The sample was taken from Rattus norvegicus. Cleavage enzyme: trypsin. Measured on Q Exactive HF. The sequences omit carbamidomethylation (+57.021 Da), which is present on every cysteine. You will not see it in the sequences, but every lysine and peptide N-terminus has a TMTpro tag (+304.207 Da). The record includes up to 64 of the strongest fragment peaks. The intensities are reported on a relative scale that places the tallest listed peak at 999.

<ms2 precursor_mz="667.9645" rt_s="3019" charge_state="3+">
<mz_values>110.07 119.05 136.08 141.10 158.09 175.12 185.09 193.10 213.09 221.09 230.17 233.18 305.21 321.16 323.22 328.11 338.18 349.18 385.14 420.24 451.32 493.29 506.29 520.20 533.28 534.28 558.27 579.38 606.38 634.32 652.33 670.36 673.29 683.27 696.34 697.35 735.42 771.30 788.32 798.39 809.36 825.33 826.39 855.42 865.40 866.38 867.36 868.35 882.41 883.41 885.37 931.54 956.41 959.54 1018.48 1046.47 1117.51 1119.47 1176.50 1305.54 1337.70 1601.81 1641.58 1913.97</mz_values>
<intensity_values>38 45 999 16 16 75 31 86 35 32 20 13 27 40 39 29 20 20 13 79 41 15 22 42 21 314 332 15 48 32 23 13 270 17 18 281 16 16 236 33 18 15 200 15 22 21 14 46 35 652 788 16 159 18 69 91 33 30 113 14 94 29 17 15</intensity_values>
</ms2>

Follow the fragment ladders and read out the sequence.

Precursor m/z 667.9645, charge 3+, neutral mass 2000.872 Da.

Reading the y ions from the C-terminus, with water plus a proton (19.018) as the start:
y1 175.12: +156.10 = R
y2 338.18: +163.06 = Y
y4 558.27: +220.09 = a gap that fits G + Y (order open)
y5 673.29: +115.02 = D
y6 788.32: +115.03 = a mass that would fit D
y7 885.37: +97.05 = P
y8 956.41: +71.04 = A
y9 1119.47: +163.06 = Y
y10 1176.50: +57.03 = G
y11 1305.54: +129.04 = E
Delta (MH+ - last y): 696.34 = residues left unassigned

Reading the b ions from the N-terminus, with a proton (1.007) as the start:
b1 420.24: +419.23 = D with the terminal +304.21
b2 534.28: +114.04 = N
b3 697.35: +163.07 = Y
b4 826.39: +129.04 = E
b5 883.41: +57.02 = G
b6 1046.47: +163.06 = Y
b7 1117.51: +71.04 = A

Sequence with mass gaps: DNYEGYAP<gap 115.03>D<gap 220.09>YR.

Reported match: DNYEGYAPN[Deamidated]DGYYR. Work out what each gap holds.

115.03 Da is N[Deamidated], whose residues add up to 115.027.
220.09 Da is GY, whose residues add up to 220.085.
Calculated mass 2000.871 Da; observed 2000.872 Da.

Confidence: very high, 99%
Fragment annotation:
136.08 → immonium Y
158.09 → y1-NH3
175.12 → y1
185.09 → internal PN[Deamidated]-CO
193.10 → internal GY-CO
213.09 → internal PN[Deamidated]
221.09 → internal GY
305.21 → cleaved tag
321.16 → y2-NH3
328.11 → internal PN[Deamidated]D
338.18 → y2
385.14 → internal PN[Deamidated]DG
420.24 → b1
506.29 → a2
534.28 → b2
558.27 → y4
673.29 → y5
697.35 → b3
771.30 → y6-NH3
788.32 → y6
798.39 → a4
809.36 → b4-NH3
826.39 → b4
855.42 → a5
865.40 → b5-H2O
866.38 → b5-NH3
867.36 → y7-H2O
868.35 → y7-NH3
883.41 → b5
885.37 → y7
956.41 → y8
1018.48 → a6
1046.47 → b6
1117.51 → b7
1119.47 → y9
1176.50 → y10
1305.54 → y11